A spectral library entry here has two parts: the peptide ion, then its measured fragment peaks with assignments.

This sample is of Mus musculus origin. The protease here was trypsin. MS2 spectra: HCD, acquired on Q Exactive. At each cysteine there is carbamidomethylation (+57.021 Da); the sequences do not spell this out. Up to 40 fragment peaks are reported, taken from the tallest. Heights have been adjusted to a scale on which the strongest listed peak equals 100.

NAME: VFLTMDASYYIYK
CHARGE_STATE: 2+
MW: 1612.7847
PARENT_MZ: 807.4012
# mz RelativeIntensity Ion
1 120.081 91 imm. F
2 129.102 15 y1-H2O
3 130.086 9 y1-NH3
4 136.076 27 imm. Y
5 147.113 18 y1
6 159.092 9
7 175.119 10
8 187.107 6
9 187.144 10 internal LT-CO
10 201.123 6
11 209.091 15
12 215.139 15 internal LT
13 219.149 100 a2
14 233.165 11 internal FL-CO
15 238.119 10
16 247.144 69 b2
17 261.161 7 internal FL
18 309.155 13
19 310.177 24 y2
20 327.131 7
21 337.150 9
22 344.197 7 internal FLT-H2O
23 348.121 7 internal TMD
24 360.230 6 b3
25 362.206 6 internal FLT
26 414.165 9 internal SYY
27 419.155 10
28 423.260 13 y3
29 485.202 7 internal ASYY
30 586.323 14 y4
31 600.227 8
32 749.391 8 y5
33 836.420 8 y6
34 907.458 9 y7
35 949.402 10
36 970.603 6
37 1022.483 15 y8
38 1086.471 10
39 1153.526 9 y9
40 1254.569 14 y10
ID confidence: secure, 99%

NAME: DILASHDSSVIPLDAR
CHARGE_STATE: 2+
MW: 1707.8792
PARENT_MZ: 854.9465
# mz RelativeIntensity Ion
1 120.081 43
2 129.102 9
3 136.076 18
4 141.103 8
5 155.082 9
6 171.113 15
7 175.119 45 y1
8 201.123 42 a2
9 226.119 7
10 229.117 40 b2
11 240.134 17
12 246.156 100 y2
13 253.094 7 internal HD
14 302.307 9
15 342.203 16 b3
16 537.312 20
17 571.318 39 y5
18 610.291 19
19 684.400 18 y6
20 697.323 25
21 844.399 8
22 870.499 16 y8
23 901.414 19
24 957.537 51 y9
25 958.428 44
26 1007.468 7 b10-H2O
27 1037.535 9
28 1045.463 49
29 1072.576 35 y10
30 1073.560 16
31 1132.506 66
32 1133.495 40
33 1209.623 22 y11
34 1279.573 17
35 1296.652 21 y12
36 1336.588 16
37 1339.646 14
38 1367.672 15 y13
39 1393.613 8
40 1450.620 16
ID confidence: secure, 99%

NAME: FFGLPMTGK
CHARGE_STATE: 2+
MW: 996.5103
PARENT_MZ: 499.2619
# mz RelativeIntensity Ion
1 120.081 100 imm. F
2 129.102 5 y1-H2O
3 130.086 2 y1-NH3
4 136.075 1
5 143.118 1
6 147.113 4 y1
7 153.102 2
8 159.113 1
9 186.124 1 y2-H2O
10 201.105 4 internal PM-CO
11 201.124 2
12 204.134 6 y2
13 205.098 2 internal FG
14 229.100 7 internal PM
15 233.094 1 internal MT
16 261.157 1
17 267.149 27 a2
18 268.158 2
19 287.171 2 y3-H2O
20 295.144 7 b2
21 305.182 20 y3
22 312.136 2 internal PMT-H2O
23 330.147 7 internal PMT
24 352.166 9 b3
25 369.159 1
26 387.170 3 internal PMTG
27 405.180 2
28 418.212 1 y4-H2O
29 436.222 4 y4
30 472.258 1
31 497.256 1
32 515.266 5 y5-H2O
33 533.275 35 y5
34 646.358 2 y6
35 703.382 10 y7
36 850.449 3 y8
ID confidence: secure, 99%

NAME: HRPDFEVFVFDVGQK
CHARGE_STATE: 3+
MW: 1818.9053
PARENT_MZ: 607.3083
# mz RelativeIntensity Ion
1 120.081 100 imm. F
2 129.066 16
3 129.103 26 y1-H2O
4 136.076 60
5 147.113 26 y1
6 187.072 20
7 187.108 14 b3-H2O++
8 219.149 25
9 223.108 27
10 233.092 13
11 235.108 14
12 240.134 22
13 244.166 21
14 253.627 32 b4++
15 258.109 44
16 260.197 31
17 277.143 13 b2-NH3
18 294.168 17 b2
19 297.156 32
20 312.155 13
21 330.180 44
22 332.153 20
23 332.199 23
24 348.191 19
25 377.685 13
26 391.682 45 b6++
27 426.197 25
28 431.262 37 y4
29 441.217 23 b7++
30 506.247 25 b4
31 546.285 19 y5
32 653.318 13 b5
33 693.357 41 y6
34 754.368 18 a6
35 782.358 79 b6
36 792.426 21 y7
37 853.427 17 a7
38 881.428 37 b7
39 939.489 14 y8
40 1028.490 16 b8
ID confidence: secure, 99%

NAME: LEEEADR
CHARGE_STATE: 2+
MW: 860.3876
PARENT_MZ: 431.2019
# mz RelativeIntensity Ion
1 129.102 94
2 130.086 38
3 131.118 25
4 136.076 26
5 141.066 9
6 143.117 11
7 147.113 60
8 158.092 100 y1-NH3
9 159.076 14
10 159.113 11
11 175.119 49 y1
12 185.055 14
13 186.087 44
14 201.124 9
15 203.061 9
16 208.144 9
17 215.139 32 a2
18 226.119 11
19 244.093 11
20 246.125 17
21 246.181 20
22 247.108 48
23 257.097 9
24 258.146 17
25 261.155 14
26 269.124 18
27 271.176 10
28 274.121 18
29 318.122 40
30 354.143 15
31 361.185 48 y3
32 372.153 13
33 414.177 15
34 418.204 9
35 490.225 9 y4
36 601.262 9 y5-H2O
37 619.273 29 y5
38 732.395 22
39 747.368 10
40 748.305 16 y6
ID confidence: secure, 99%

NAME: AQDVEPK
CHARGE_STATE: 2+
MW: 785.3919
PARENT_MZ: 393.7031
# mz RelativeIntensity Ion
1 122.072 5
2 127.087 5
3 129.102 46 y1-H2O
4 130.087 13 y1-NH3
5 136.076 5
6 143.118 6
7 147.113 21 y1
8 155.082 7
9 158.093 5
10 159.113 4
11 166.050 12
12 175.119 23
13 183.077 16 b2-NH3
14 187.107 12 internal DV-CO
15 197.165 6
16 200.103 10 b2
17 215.103 5 internal DV
18 216.978 3
19 225.099 3
20 226.082 2
21 226.155 21 y2-H2O
22 244.166 100 y2
23 298.141 4
24 301.187 22
25 349.179 6 y6-H2O++
26 355.198 24 y3-H2O
27 373.210 5 y3
28 416.211 7
29 454.190 4
30 472.278 8 y4
31 522.266 5
32 527.249 6
33 529.311 5
34 545.255 11
35 560.312 7
36 587.304 18 y5
37 658.341 21
38 686.373 7
39 687.279 4
40 698.334 11 y6-NH3
ID confidence: secure, 99%